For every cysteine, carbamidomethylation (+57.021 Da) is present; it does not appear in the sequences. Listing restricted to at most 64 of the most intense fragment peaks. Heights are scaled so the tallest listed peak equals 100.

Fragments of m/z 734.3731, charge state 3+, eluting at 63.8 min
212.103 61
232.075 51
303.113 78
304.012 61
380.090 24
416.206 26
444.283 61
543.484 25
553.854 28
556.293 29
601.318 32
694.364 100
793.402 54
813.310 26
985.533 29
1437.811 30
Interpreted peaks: 444.283 (y4) | 793.402 (y14++) | 985.533 (y18++) | 232.075 (b2) | 303.113 (b3)
Proposed sequence: ACALSIAESCRPGDK(+42.01)VPSIK - 60%

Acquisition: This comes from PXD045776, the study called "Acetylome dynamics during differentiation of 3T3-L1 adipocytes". Sample origin: Mus musculus. Sample conditions: strain: 3T3-L1; material: differentiating adipocyte cells; extract: acetyl-lysine peptide immunoaffinity enrichment. Digested with trypsin. Instrument used: Q Exactive HF.